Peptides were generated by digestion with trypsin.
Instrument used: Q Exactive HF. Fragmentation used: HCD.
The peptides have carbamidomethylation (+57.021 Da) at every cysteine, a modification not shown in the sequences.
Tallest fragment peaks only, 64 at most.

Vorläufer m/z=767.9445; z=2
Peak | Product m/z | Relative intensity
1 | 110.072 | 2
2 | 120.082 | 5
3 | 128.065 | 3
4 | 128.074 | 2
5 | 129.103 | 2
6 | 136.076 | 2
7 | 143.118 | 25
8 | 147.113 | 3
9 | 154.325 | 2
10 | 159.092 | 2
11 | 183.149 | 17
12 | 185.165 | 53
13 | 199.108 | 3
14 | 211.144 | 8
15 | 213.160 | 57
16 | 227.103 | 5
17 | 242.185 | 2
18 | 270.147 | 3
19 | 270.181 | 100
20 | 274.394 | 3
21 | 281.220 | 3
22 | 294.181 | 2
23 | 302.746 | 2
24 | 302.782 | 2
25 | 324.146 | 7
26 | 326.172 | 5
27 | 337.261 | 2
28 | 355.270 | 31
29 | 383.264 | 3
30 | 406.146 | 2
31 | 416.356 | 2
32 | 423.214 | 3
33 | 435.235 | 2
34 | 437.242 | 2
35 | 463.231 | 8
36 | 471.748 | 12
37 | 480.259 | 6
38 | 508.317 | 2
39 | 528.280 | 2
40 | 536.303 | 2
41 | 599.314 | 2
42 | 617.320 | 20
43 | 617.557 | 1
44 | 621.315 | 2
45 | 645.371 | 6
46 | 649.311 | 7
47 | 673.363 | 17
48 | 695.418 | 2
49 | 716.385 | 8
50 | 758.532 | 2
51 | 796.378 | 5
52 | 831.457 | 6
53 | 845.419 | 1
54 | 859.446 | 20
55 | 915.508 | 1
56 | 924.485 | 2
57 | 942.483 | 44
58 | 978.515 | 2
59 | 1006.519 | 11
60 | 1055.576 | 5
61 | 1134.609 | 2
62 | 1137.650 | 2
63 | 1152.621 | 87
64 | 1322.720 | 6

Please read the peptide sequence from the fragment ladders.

Precursor record: m/z 767.9445 | charge 2+ | neutral mass 1533.874 Da.

y ions: C-terminus first, starting mass water plus a proton (19.018):
y1 147.113: +128.095 = K
y2 294.181: +147.068 = F
y3 480.259: +186.078 = W
y4 617.320: +137.061 = H
y5 716.385: +99.065 = V
y6 845.419: +129.034 = E
y7 942.483: +97.064 = P
y8 1055.576: +113.093 = L/I
y9 1152.621: +97.045 = P
y11 1322.720: +170.099 = possibly A + V, or G + L/I (order not shown)
Between the last y ion and the whole peptide (MH+): 212.16 = possibly L/I + V (order not shown)

b-ion series, N-terminus onward, starting at 1.007 (a proton):
b2 213.160: +212.153 = possibly L/I + V (order not shown)
b3 270.181: +57.021 = G
b4 383.264: +113.083 = L/I

The steps fix [gap 212.153]GLPLPEVHWFK, where a mass stands for residues that they leave open. I and L are not distinguished.

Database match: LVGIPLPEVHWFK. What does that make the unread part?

LV weighs 212.152, for the gap of 212.153.
Total: 1533.871 Da calculated, 1533.874 Da from the precursor.

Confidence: very high, 99%
Assigned peaks: 270.18 = b3, 1152.62 = y9, 213.16 = b2, 185.17 = a2, 942.48 = y7, 355.27 = a4, 617.32 = y4, 183.15 = internal IP-CO, 673.36 = internal PLPEVH, 471.75 = y7++, 463.23 = y3-NH3, 716.39 = y5, 211.14 = internal IP, 649.31 = internal PEVHW, 324.15 = internal HW, 1322.72 = y11, 480.26 = y3, 326.17 = internal PEV, 796.38 = internal PEVHWF, 227.10 = internal PE, 1055.58 = y8, 120.08 = Imm-F, 147.11 = y1, 383.26 = b4, 199.11 = internal PE-CO, 423.21 = y6++, 1134.61 = y9-H2O, 159.09 = Imm-W, 437.24 = internal PLPE, 294.18 = y2, 924.49 = y7-H2O, 129.10 = y1-H2O, 242.19 = a3, 110.07 = Imm-H, 536.30 = internal PLPEV, 528.28 = y8++, 845.42 = y6